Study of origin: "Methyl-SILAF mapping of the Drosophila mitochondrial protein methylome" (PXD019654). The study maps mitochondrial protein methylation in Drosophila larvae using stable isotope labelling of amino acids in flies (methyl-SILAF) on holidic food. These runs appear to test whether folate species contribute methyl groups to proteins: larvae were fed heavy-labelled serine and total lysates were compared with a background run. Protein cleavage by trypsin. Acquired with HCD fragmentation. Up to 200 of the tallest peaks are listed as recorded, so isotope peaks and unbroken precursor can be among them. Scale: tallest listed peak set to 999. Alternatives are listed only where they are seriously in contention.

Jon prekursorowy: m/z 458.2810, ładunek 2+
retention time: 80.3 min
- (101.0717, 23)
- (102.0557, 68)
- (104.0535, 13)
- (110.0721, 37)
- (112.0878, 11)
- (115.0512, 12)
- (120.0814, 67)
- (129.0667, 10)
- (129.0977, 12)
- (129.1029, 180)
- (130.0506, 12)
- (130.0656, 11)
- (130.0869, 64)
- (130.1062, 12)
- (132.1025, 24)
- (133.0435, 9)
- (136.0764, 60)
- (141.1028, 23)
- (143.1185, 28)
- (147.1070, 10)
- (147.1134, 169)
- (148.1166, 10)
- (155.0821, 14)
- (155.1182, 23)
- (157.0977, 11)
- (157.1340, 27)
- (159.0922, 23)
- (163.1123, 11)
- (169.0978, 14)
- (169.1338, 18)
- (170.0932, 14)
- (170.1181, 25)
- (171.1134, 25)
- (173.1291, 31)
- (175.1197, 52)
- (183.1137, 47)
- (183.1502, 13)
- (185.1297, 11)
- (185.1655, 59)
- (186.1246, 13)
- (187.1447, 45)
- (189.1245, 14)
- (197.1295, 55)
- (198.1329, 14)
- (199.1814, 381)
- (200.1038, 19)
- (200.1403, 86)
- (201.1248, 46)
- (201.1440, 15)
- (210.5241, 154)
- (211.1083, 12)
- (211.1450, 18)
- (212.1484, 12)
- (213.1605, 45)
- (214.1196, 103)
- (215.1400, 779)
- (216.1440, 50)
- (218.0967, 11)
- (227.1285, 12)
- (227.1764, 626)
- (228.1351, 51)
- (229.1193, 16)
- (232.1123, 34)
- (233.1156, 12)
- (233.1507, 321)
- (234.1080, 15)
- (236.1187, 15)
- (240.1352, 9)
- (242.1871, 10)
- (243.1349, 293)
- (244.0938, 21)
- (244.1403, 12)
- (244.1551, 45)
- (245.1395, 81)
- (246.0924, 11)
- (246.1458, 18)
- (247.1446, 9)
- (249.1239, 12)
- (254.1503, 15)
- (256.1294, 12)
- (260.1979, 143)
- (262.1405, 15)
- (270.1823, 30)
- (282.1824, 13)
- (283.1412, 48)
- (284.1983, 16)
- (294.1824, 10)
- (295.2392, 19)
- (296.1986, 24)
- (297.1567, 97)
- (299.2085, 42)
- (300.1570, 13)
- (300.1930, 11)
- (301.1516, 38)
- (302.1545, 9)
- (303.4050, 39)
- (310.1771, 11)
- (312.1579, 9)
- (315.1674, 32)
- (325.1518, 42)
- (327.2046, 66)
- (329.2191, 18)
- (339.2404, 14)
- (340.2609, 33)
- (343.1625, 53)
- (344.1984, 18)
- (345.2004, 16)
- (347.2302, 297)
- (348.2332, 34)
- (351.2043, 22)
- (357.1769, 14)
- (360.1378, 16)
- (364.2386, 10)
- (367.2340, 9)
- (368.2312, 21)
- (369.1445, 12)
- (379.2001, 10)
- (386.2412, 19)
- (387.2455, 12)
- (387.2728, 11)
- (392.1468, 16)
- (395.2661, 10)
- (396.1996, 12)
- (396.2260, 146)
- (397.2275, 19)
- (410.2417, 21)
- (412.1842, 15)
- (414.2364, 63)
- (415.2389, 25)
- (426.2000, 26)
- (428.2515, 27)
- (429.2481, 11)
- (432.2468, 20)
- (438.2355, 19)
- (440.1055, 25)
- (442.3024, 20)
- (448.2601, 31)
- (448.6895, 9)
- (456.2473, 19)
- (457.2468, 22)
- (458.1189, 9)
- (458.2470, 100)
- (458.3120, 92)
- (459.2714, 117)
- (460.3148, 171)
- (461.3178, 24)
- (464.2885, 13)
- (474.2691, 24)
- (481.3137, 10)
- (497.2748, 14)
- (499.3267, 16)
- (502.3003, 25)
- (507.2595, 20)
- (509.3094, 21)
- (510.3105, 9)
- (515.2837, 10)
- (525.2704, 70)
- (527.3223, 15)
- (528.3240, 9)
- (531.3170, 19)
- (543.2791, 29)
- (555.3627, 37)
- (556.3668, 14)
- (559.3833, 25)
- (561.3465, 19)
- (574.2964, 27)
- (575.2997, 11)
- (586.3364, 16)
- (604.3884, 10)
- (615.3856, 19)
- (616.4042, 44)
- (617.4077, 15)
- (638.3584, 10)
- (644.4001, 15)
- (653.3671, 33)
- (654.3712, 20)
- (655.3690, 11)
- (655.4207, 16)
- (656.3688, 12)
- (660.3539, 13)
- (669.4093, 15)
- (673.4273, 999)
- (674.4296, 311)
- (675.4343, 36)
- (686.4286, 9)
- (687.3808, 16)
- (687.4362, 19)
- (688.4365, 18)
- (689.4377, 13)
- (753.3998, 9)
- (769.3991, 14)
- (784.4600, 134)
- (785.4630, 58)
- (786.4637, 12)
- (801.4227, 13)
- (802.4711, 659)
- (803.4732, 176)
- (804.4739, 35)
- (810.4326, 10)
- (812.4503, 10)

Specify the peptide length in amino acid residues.
Residue count: 9.

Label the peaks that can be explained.
147.1134  y(1) +K
260.1979  y(2) +L
347.2302  y(3) +S
460.3148  y(4) +I
559.3833  y(5) +V
616.4042  y(6) +G
673.4273  y(7) +G
802.4711  y(8) +E
243.1349  b(2) +IE
300.1570  b(3) +G
357.1769  b(4) +G
456.2473  b(5) +V
656.3688  b(7) +IS
129.1029  y(1)-H2O
130.0869  y(1)-NH3
242.1871  y(2)-H2O
329.2191  y(3)-H2O
442.3024  y(4)-H2O
300.1930  y(6)-NH3++
655.4207  y(7)-H2O
784.4600  y(8)-H2O
438.2355  b(5)-H2O
638.3584  b(7)-H2O
215.1400  a(2)
428.2515  a(5)
115.0512  internal GG
157.0977  internal GV
173.1291  internal IS-CO
183.1137  internal IS-H2O
185.1655  internal VI-CO
201.1248  internal IS
213.1605  internal VI
214.1196  internal GGV
244.0938  internal EGG
270.1823  internal GVI
327.2046  internal GGVI
343.1625  internal EGGV
102.0557  imm. E
148.1166  y(1) isotope
216.1440  a(2) isotope
244.1403  b(2) isotope
348.2332  y(3) isotope
461.3178  y(4) isotope
617.4077  y(6) isotope
674.4296  y(7) isotope
675.4343  y(7) 2nd isotope
785.4630  y(8)-H2O isotope
786.4637  y(8)-H2O 2nd isotope
803.4732  y(8) isotope
804.4739  y(8) 2nd isotope

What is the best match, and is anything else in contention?
IEGGVISLK - near certain

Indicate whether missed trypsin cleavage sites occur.
None were missed.

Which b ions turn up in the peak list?
b2, b3, b4, b5 and b7.